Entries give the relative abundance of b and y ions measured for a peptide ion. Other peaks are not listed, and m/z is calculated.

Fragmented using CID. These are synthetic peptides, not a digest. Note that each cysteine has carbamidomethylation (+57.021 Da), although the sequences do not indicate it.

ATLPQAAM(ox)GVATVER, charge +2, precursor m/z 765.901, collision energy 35
peak 304.162 10 [y2]
peak 403.230 20 [y3]
peak 504.278 50 [y4]
peak 575.315 90 [y5]
peak 582.325 40 [b6]
peak 623.316 999 [y12++]
peak 653.362 20 [b7]
peak 674.383 10 [y6]
peak 679.858 160 [y13++]
peak 731.405 60 [y7]
peak 800.397 20 [b8]
peak 878.440 60 [y8]
peak 949.477 70 [y9]
peak 956.487 40 [b10]
peak 1020.514 50 [y10]
peak 1027.524 20 [b11]
peak 1128.572 10 [b12]
peak 1227.640 10 [b13]
peak 1245.626 60 [y12]

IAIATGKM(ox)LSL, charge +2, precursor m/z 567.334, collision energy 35
peak 185.128 79 [b2]
peak 219.134 193 [y2]
peak 298.213 148 [b3]
peak 332.218 23 [y3]
peak 369.250 170 [b4]
peak 383.212 34 [y7++]
peak 401.728 34 [b8++]
peak 418.731 23 [y8++]
peak 458.270 91 [b9++]
peak 470.297 182 [b5]
peak 475.273 182 [y9++]
peak 479.253 159 [y4]
peak 501.786 999 [b10++]
peak 510.792 79 [y10++]
peak 527.319 57 [b6]
peak 607.348 68 [y5]
peak 655.414 34 [b7]
peak 664.370 420 [y6]
peak 765.417 420 [y7]
peak 802.449 91 [b8]
peak 836.455 397 [y8]
peak 915.533 556 [b9]
peak 949.539 170 [y9]
peak 1002.565 136 [b10]
peak 1020.576 34 [y10]

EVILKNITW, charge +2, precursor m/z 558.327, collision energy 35
peak 205.097 999 [y1]
peak 229.118 226 [b2]
peak 306.145 946 [y2]
peak 342.202 173 [b3]
peak 387.729 13 [y6++]
peak 419.229 27 [y3]
peak 444.271 320 [y7++]
peak 455.286 133 [b4]
peak 456.282 93 [b8++]
peak 533.272 213 [y4]
peak 583.381 53 [b5]
peak 661.367 919 [y5]
peak 774.451 706 [y6]
peak 810.508 320 [b7]
peak 887.535 559 [y7]
peak 911.556 813 [b8]

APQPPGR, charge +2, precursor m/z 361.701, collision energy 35
peak 169.097 90 [b2]
peak 175.119 40 [y1]
peak 232.140 100 [y2]
peak 277.656 80 [y5++]
peak 297.156 110 [b3]
peak 326.182 629 [y6++]
peak 329.193 120 [y3]
peak 394.208 20 [b4]
peak 426.246 999 [y4]
peak 554.305 290 [y5]

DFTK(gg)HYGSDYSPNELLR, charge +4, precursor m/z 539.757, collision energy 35
peak 175.119 30 [y1]
peak 201.147 20 [y3++]
peak 263.103 20 [b2]
peak 288.203 140 [y2]
peak 364.150 20 [b3]
peak 371.216 999 [y6++]
peak 372.177 490 [b5++]
peak 389.168 10 [b9+++]
peak 401.287 210 [y3]
peak 414.732 80 [y7++]
peak 443.523 30 [b10+++]
peak 453.709 20 [b6++]
peak 472.534 120 [b11+++]
peak 482.220 20 [b7++]
peak 496.264 30 [y8++]
peak 504.885 20 [b12+++]
peak 517.579 20 [y13+++]
peak 525.736 80 [b8++]
peak 530.330 180 [y4]
peak 583.249 70 [b9++]
peak 585.913 260 [b14+++]
peak 598.292 10 [y14+++]
peak 606.288 20 [b4]
peak 623.608 90 [b15+++]
peak 631.974 120 [y15+++]
peak 644.373 420 [y5]
peak 661.302 20 [b16+++]
peak 664.781 370 [b10++]
peak 707.336 30 [y12++]
peak 708.297 959 [b11++]
peak 741.425 210 [y6]
peak 743.347 50 [b5]
peak 756.823 80 [b12++]
peak 813.845 80 [b13++]
peak 828.457 20 [y7]
peak 878.366 110 [b14++]

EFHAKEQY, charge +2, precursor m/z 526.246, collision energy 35
peak 182.081 70 [y1]
peak 277.118 20 [b2]
peak 310.140 30 [y2]
peak 371.680 40 [b6++]
peak 388.190 999 [y6++]
peak 414.177 160 [b3]
peak 435.709 250 [b7++]
peak 439.182 40 [y3]
peak 461.725 240 [y7++]
peak 485.214 100 [b4]
peak 567.277 170 [y4]
peak 613.309 30 [b5]
peak 638.314 390 [y5]
peak 742.352 30 [b6]
peak 775.373 130 [y6]
peak 870.410 60 [b7]

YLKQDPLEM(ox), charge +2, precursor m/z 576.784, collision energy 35
peak 166.053 60 [y1]
peak 277.155 430 [b2]
peak 295.096 150 [y2]
peak 405.250 50 [b3]
peak 408.180 40 [y3]
peak 429.740 20 [b7++]
peak 494.261 140 [b8++]
peak 495.252 40 [y8++]
peak 505.233 889 [y4]
peak 533.308 180 [b4]
peak 620.260 170 [y5]
peak 648.335 759 [b5]
peak 745.388 40 [b6]
peak 748.318 170 [y6]
peak 858.472 450 [b7]
peak 876.413 999 [y7]
peak 987.515 649 [b8]
peak 989.497 60 [y8]

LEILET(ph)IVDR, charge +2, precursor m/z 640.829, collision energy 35
peak 243.134 999 [b2]
peak 290.146 300 [y2]
peak 342.160 10 [y5++]
peak 356.218 260 [b3]
peak 389.214 430 [y3]
peak 406.681 30 [y6++]
peak 463.223 30 [y7++]
peak 469.302 250 [b4]
peak 502.298 130 [y4]
peak 519.765 360 [y8++]
peak 584.286 929 [y9++]
peak 598.345 360 [b5]
peak 683.312 230 [y5]
peak 779.359 10 [b6]
peak 812.355 260 [y6]
peak 892.443 60 [b7]
peak 925.439 300 [y7]
peak 991.511 90 [b8]
peak 1038.523 779 [y8]
peak 1106.538 40 [b9]

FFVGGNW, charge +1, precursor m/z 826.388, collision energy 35
peak 295.144 67 [b2]
peak 319.140 107 [y2]
peak 376.162 53 [y3]
peak 394.213 93 [b3]
peak 433.183 360 [y4]
peak 451.234 120 [b4]
peak 508.255 226 [b5]
peak 532.251 999 [y5]
peak 622.298 799 [b6]
peak 679.320 53 [y6]

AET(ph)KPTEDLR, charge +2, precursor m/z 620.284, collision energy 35
peak 175.119 10 [y1]
peak 201.087 20 [b2]
peak 288.203 999 [y2]
peak 365.690 10 [y6++]
peak 382.101 50 [b3]
peak 403.230 30 [y3]
peak 429.738 70 [y7++]
peak 476.687 20 [b8++]
peak 510.196 90 [b4]
peak 520.245 50 [y8++]
peak 532.273 30 [y4]
peak 533.229 40 [b9++]
peak 584.766 30 [y9++]
peak 633.320 20 [y5]
peak 730.373 679 [y6]
peak 837.339 50 [b7]
peak 858.468 60 [y7]
peak 952.366 509 [b8]
peak 1065.450 10 [b9]

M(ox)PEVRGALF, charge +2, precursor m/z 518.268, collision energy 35
peak 166.086 410 [y1]
peak 245.095 80 [b2]
peak 279.170 200 [y2]
peak 315.157 20 [b5++]
peak 374.138 70 [b3]
peak 379.187 190 [b7++]
peak 407.229 20 [y4]
peak 435.729 999 [b8++]
peak 444.751 240 [y8++]
peak 473.206 80 [b4]
peak 563.330 150 [y5]
peak 629.308 70 [b5]
peak 662.398 180 [y6]
peak 686.329 10 [b6]
peak 757.366 320 [b7]
peak 791.441 300 [y7]
peak 870.450 500 [b8]
peak 888.494 170 [y8]